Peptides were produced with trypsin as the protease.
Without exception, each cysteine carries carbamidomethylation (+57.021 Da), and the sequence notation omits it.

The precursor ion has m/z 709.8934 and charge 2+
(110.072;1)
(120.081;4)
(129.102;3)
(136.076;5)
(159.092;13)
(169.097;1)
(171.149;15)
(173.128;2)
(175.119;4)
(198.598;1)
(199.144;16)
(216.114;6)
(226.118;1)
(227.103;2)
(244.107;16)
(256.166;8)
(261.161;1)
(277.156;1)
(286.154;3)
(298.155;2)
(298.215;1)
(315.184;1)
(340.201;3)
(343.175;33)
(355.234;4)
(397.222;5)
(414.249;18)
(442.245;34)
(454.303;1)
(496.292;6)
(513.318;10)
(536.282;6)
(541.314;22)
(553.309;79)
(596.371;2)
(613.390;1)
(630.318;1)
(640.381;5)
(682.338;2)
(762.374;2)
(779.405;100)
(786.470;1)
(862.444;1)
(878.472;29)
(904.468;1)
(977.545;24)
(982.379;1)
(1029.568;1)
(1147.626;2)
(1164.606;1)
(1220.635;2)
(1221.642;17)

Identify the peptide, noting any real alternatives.
VVGWVVPEPPPSR (confidence 99%)

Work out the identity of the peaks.
175.119	y(1)
553.309	y(5)
779.405	y(7)
878.472	y(8)
977.545	y(9)
1220.635	y(11)
199.144	b(2)
256.166	b(3)
442.245	b(4)
541.314	b(5)
640.381	b(6)
536.282	y(5)-NH3
762.374	y(7)-NH3
171.149	a(2)
414.249	a(4)
513.318	a(5)
216.114	internal-GW-CO
227.103	internal-PE
244.107	internal-GW
286.154	internal-WV
343.175	internal-VGW
159.092	Imm-W

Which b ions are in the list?
b2, b3, b4, b5 and b6.

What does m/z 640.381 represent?
m/z 640.381 is identified as b(6), representing the first 6 residues (VVGWVV), charge 1+.